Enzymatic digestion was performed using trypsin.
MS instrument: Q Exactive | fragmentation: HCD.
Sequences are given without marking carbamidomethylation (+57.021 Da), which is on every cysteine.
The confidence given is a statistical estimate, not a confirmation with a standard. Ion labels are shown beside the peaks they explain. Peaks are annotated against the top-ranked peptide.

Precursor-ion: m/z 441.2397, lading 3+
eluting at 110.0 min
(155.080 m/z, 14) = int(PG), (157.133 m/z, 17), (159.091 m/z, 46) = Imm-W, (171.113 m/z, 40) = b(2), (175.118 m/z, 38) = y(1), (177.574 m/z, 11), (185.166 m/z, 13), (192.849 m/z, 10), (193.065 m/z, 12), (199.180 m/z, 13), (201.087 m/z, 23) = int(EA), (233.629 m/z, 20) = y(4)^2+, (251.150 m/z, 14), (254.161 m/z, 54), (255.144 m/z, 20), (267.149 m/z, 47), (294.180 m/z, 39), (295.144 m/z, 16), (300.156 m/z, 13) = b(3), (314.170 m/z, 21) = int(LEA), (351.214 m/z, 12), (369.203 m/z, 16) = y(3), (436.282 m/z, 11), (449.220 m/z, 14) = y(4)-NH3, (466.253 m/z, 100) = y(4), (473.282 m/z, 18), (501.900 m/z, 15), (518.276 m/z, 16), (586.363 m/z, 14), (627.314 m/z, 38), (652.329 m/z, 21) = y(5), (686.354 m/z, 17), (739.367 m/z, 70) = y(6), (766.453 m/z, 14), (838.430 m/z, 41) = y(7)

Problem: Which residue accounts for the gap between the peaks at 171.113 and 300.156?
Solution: The observed gap, 129.043, agrees with the residue mass of glutamate (E), 129.043.

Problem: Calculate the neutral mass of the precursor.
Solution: 1320.697 Da, the result of (m/z minus 1.00728) times 3.

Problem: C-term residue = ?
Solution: Arginine (R).

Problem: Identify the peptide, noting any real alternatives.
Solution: GLEAIVSWPGHR (secure)

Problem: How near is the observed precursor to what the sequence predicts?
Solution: The m/z should be 441.2386 in theory, so the error is +2.6 ppm.

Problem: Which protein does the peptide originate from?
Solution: Ferredoxin oxidoreductase alpha subunit (forA2, O67229), residues 103 to 114.

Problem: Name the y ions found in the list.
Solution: y1, y3, y4, y5, y6 and y7.

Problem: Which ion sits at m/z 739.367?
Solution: m/z 739.367 is due to y(6), that is, the last 6 residues (SWPGHR), charge 1+.